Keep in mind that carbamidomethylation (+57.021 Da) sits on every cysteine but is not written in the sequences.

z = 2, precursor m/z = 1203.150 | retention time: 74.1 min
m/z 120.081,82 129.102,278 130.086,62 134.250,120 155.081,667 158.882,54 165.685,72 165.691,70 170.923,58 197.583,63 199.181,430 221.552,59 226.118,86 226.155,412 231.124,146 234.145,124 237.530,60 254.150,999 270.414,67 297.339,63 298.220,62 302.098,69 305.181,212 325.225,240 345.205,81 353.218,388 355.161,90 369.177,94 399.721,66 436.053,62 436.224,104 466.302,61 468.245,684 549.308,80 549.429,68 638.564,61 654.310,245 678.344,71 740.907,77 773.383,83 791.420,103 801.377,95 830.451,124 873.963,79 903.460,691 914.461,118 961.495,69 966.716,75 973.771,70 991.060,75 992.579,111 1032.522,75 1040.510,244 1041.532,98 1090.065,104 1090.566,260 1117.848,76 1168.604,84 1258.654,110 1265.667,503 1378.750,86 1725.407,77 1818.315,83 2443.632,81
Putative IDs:
1) IIPGVVDGEFLPKHPQELMASK | near certain, 99%
Formula: C110H177N27O31S
Monoisotopic mass: 2404.2825 Da
Matched intensity: 56%
Backbone bonds with an ion: 12 of 21
Protein: Pyrethroid hydrolase Ces2e (Ces2e, Q8BK48)
Protein positions: 309-330
Taxon: Mus musculus
Precursor neutral mass: 2404.285 Da
Order taken from the database: G4-F10, P15-Q16, S21-K22
Assignments: F immonium at 120.08, y1-H2O at 129.10, y1-NH3 at 130.09, a2 at 199.18, y2 at 234.15, internal-PGV at 254.15, internal-DGE at 302.10, y3 at 305.18, internal-PGVV at 353.22, internal-PQE at 355.16, y4 at 436.22, internal-PQEL at 468.25, y5 at 549.31, y6 at 678.34, y8 at 903.46, y19-H2O^2+ at 1032.52, y9 at 1040.51, y19^2+ at 1041.53, y20^2+ at 1090.07, y20^2+ M+1 at 1090.57, y10 at 1168.60, y11 at 1265.67, y12 at 1378.75

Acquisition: Sample: Mus musculus. Sample details: fraction: SAX fraction pH 3. Protease for the digest: trypsin. Fragmented using HCD.